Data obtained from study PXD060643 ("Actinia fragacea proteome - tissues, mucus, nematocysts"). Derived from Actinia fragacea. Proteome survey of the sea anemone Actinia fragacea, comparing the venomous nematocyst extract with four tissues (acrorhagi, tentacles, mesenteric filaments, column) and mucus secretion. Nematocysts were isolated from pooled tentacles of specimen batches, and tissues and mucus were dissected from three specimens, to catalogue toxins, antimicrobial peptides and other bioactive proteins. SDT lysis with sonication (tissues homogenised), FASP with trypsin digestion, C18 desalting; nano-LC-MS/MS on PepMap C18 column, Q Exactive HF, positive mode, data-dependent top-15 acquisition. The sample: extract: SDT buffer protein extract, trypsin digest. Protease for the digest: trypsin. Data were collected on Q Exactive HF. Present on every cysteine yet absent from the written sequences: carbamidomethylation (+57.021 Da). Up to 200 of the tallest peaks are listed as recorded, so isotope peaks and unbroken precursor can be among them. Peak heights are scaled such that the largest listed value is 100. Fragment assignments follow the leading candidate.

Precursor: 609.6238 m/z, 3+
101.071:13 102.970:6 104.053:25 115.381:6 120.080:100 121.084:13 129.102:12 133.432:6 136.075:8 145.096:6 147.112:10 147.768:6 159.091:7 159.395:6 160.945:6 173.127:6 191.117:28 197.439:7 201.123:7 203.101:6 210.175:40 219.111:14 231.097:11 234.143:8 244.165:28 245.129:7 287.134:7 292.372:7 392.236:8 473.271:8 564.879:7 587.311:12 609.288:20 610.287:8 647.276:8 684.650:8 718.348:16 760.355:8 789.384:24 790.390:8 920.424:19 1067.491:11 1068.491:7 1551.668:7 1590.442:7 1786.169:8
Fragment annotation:
y1 +K: 147.112
y2 +P: 244.165
y4 +TQ: 473.271
y5 +N: 587.311
y6 +M: 718.348
y7 +A: 789.384
y8 +M: 920.424
y9 +F: 1067.491
b2 +AF: 219.111
b6: 647.276
b7 +L: 760.355
y1-H2O: 129.102
a2: 191.117
Imm-Q: 101.071
Imm-M: 104.053
Imm-F: 120.080
Imm-F M+1: 121.084
y7 M+1: 790.390
y9 M+1: 1068.491
ID: AFADQNLFMAMNTQPK, 99%
Mods: none
Monoisotopic mass: 1825.8491 Da
Precursor error: +0.2 ppm
Matched intensity: 61%
Bonds covered: 10 of 15
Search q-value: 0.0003
Precursor neutral mass: 1825.850 Da
Residues whose order the peaks leave open: A1-F2, A3-N6, T13-Q14